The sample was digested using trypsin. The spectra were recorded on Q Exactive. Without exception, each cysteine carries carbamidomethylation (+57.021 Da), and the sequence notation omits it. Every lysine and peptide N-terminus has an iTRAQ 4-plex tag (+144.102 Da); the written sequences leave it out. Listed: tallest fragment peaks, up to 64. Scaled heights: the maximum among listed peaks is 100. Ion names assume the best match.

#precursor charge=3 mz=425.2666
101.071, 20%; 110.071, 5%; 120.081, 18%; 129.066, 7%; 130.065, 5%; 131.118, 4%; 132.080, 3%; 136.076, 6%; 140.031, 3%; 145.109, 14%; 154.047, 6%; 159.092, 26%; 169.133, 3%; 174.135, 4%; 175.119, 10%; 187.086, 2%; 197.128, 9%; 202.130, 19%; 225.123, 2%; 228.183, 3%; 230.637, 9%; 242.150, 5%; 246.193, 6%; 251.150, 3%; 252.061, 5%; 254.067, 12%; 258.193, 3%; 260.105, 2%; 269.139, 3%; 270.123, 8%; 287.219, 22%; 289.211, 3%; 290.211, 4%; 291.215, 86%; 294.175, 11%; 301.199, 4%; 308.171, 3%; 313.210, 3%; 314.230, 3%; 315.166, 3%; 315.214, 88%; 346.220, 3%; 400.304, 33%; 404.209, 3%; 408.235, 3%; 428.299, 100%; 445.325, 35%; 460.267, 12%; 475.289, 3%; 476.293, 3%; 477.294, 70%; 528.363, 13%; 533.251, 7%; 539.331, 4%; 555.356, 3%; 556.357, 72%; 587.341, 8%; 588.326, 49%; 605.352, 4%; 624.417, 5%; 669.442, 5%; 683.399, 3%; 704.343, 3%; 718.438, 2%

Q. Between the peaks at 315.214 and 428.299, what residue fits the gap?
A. The peaks are 113.085 apart, matching leucine or isoleucine (L/I) with residue mass 113.084.

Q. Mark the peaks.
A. {"y1+ +K": 291.22, "y2+ +W": 477.29, "y3+ +Q": 605.35, "y4+ +L": 718.44, "b1+ +G": 202.13, "b2+ +L": 315.21, "b3+ +L": 428.30, "b4+ +Q": 556.36, "b5+ +L": 669.44, "y2-NH3+": 460.27, "y2-NH3++": 230.64, "y3-H2O+": 587.34, "y3-NH3+": 588.33, "b4-NH3+": 539.33, "a1+": 174.14, "a2+": 287.22, "a3+": 400.30, "a4+": 528.36, "internal LQ": 242.15, "Q immonium": 101.07, "W immonium": 159.09, "tag ion": 145.11}

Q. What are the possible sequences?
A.
1) GLLQLQWK - 99%